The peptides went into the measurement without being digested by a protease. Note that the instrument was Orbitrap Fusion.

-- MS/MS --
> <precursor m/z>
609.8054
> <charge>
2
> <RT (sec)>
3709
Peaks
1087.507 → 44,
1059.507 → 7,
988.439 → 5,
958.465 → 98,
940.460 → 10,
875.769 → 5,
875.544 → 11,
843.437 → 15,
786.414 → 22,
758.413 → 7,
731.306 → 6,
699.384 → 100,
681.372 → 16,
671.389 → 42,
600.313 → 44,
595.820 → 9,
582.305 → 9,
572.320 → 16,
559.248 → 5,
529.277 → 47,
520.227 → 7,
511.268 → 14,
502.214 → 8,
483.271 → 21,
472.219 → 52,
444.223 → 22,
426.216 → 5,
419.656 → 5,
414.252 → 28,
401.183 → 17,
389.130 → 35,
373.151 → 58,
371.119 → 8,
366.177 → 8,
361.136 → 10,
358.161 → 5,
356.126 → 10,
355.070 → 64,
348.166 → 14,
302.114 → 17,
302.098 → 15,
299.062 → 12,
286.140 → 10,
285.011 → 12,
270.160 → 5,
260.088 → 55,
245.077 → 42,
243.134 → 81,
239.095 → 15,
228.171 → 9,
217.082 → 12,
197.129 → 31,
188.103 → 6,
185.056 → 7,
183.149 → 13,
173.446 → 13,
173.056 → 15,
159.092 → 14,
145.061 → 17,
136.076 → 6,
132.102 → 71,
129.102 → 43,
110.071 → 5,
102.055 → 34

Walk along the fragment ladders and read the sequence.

With a charge of 2+, the precursor at m/z 609.8054 amounts to 1217.596 Da as a neutral molecule.

Start at 1.007 (a proton) and follow the b series from the N-terminus:
b2 228.171: +227.164 = a gap that fits K + V (order open)
b3 414.252: +186.081 = W
b4 529.277: +115.025 = D
b5 600.313: +71.036 = A
b6 699.384: +99.071 = V
b7 786.414: +87.030 = S
b8 843.437: +57.023 = G
b9 958.465: +115.028 = D
b10 1087.507: +129.042 = E
Gap from the last b ion to MH+ - H2O: 113.09 = L/I

These steps get as far as <227.164>WDAVSGDEL, leaving the gaps open. Read L as L or I.

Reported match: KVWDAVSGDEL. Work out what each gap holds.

Gap 227.164 -> KV (227.163)
Calculated mass 1217.593 Da; observed 1217.596 Da.

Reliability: 0.99
Explained peaks: 699.384 -> b6; 958.465 -> b9; 243.134 -> y2-H2O; 132.102 -> y1; 373.151 -> internal WDA; 260.088 -> internal SGD; 472.219 -> internal VWDA; 529.277 -> b4; 600.313 -> b5; 1087.507 -> b10; 245.077 -> internal DE; 671.389 -> a6; 389.130 -> internal SGDE; 102.055 -> E immonium; 414.252 -> b3; 786.414 -> b7; 145.061 -> internal SG; 302.114 -> internal WD; 401.183 -> internal VWD; 681.372 -> b6-H2O; 572.320 -> a5; 173.056 -> internal GD; 843.437 -> b8; 302.098 -> internal GDE; 511.268 -> b4-H2O; 159.092 -> W immonium; 217.082 -> internal DE-CO; 286.140 -> internal DAV; 940.460 -> b9-H2O; 228.171 -> b2; 582.305 -> b5-H2O; 502.214 -> y5-H2O; 1059.507 -> a10; 520.227 -> y5; 358.161 -> y3-H2O